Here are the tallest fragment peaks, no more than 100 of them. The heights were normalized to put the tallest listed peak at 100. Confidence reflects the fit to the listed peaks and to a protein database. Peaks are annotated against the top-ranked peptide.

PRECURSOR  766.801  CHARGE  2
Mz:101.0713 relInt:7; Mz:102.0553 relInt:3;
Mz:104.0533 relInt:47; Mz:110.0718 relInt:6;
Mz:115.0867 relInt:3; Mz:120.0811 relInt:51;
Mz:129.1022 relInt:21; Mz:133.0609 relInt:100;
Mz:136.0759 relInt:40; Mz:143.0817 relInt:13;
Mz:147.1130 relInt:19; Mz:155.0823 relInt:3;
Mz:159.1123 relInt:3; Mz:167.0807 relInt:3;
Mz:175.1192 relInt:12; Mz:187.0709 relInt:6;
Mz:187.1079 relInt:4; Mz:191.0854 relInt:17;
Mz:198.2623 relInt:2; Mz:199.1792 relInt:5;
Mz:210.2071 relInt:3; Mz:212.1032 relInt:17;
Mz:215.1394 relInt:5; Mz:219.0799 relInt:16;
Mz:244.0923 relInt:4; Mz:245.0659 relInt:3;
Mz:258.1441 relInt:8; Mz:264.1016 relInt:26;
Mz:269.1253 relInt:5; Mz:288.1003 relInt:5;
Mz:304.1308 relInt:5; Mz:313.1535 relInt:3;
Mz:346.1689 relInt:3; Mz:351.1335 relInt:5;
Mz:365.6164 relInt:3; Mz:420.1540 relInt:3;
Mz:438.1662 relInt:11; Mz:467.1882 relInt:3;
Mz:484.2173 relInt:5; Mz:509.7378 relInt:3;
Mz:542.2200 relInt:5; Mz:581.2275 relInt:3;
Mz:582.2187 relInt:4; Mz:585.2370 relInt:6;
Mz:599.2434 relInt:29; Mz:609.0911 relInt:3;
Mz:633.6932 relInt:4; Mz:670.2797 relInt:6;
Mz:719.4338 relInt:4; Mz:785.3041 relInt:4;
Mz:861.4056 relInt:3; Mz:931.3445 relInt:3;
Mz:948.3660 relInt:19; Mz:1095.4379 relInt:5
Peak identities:
ion	m/z
immonium Q	101.0713
immonium M	104.0533
immonium F	120.0811
y1	133.0609
immonium Y	136.0759
b2	187.0709
internal SM-CO	191.0854
internal PN	212.1032
internal SM	219.0799
internal QD	244.0923
y2	264.1016
internal PNG	269.1253
y3	351.1335
y4-H2O	420.1540
y4	438.1662
internal PNGSQ	484.2173
b6	542.2200
y5	585.2370
internal PNGSQD	599.2434
b7	670.2797
b8	785.3041
b9-NH3	931.3445
b9	948.3660
b10	1095.4379
Peptide: ADPNGSQDYFSSMN, near certain
Modified residues: none | Calculated monoisotopic mass: 1531.5885 Da | Intensity explained: 73% | Bond coverage: 9 of 13 | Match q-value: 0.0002 | Order not shown by the fragments: A1-D2, P3-S6

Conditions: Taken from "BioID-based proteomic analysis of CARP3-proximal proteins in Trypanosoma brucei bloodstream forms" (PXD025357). The biological source of the sample is Trypanosoma brucei. Sample conditions: material: cells; time: bloodstream form. The digesting enzyme was trypsin. The instrument used was Q Exactive. Fragment m/z values are singly charged equivalents where a charge could be assigned, and as recorded otherwise.